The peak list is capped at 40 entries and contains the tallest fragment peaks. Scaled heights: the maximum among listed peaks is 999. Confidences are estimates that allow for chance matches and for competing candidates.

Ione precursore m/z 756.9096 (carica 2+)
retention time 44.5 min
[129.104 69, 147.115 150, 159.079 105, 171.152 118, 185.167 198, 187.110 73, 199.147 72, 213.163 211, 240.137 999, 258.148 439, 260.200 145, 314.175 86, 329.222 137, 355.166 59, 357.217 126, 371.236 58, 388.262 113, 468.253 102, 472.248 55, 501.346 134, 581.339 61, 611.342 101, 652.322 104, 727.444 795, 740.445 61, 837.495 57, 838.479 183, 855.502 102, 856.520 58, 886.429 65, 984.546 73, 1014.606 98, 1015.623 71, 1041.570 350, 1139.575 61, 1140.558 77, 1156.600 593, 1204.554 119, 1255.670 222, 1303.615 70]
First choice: ASVVDGEQPELQLK (prob. 0.99)
PTMs: none
Cleavages seen: 11 of 13
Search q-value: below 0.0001
Annotation:
| m/z | ion |
|---|---|
| 129.104 | y1-H2O |
| 147.115 | y1 |
| 159.079 | b2 |
| 171.152 | VV-CO internal |
| 187.110 | SV internal |
| 199.147 | VV internal |
| 240.137 | b3-H2O |
| 258.148 | b3 |
| 260.200 | y2 |
| 314.175 | VVD internal |
| 329.222 | a4 |
| 355.166 | EQP internal |
| 357.217 | b4 |
| 371.236 | y3-NH3 |
| 388.262 | y3 |
| 468.253 | QPEL internal |
| 472.248 | b5 |
| 501.346 | y4 |
| 581.339 | PELQL internal |
| 727.444 | y6 |
| 837.495 | y7-H2O |
| 838.479 | y7-NH3 |
| 855.502 | y7 |
| 984.546 | y8 |
| 1041.570 | y9 |
| 1139.575 | y10-NH3 |
| 1156.600 | y10 |
| 1255.670 | y11 |

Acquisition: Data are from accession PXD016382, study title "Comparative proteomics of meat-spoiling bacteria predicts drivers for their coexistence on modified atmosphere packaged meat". Proteins were subjected to digestion with trypsin. The peptide ions were fragmented by HCD; the mass spectrometer was Q Exactive HF-X.